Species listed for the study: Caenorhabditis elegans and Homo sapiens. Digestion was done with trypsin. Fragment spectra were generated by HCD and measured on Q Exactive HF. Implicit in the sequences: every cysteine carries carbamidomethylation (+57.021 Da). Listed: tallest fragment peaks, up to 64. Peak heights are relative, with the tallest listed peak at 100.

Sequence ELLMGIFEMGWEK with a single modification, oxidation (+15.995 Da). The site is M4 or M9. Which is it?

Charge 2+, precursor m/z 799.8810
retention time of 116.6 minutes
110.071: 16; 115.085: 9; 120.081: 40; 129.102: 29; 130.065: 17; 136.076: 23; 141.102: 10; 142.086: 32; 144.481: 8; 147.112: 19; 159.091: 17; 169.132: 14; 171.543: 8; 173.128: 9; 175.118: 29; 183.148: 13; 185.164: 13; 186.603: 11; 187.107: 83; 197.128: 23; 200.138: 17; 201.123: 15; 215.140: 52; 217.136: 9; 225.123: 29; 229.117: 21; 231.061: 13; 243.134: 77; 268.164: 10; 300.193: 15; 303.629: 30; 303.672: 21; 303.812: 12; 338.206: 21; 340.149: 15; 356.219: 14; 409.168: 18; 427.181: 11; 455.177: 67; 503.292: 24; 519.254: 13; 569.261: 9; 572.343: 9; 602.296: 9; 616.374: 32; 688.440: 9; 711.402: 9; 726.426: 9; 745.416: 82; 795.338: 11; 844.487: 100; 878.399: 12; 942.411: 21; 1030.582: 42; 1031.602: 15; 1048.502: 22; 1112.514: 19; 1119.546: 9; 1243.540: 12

Looking at y6 at 795.338, y7 at 942.411 and y9 at 1112.514, the match is with M9, not with M4. The site of modification is M9; the peptide is ELLMGIFEM[Oxidation]GWEK.

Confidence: 99%
Fragment matches: 120.081 = F immonium, 129.102 = y1-H2O, 147.112 = y1, 159.091 = W immonium, 215.140 = a2, 225.123 = b2-H2O, 243.134 = b2, 338.206 = b3-H2O, 356.219 = b3, 519.254 = y4, 602.296 = y5-CH4SO, 795.338 = y6, 878.399 = y7-CH4SO, 942.411 = y7, 1112.514 = y9, 1243.540 = y10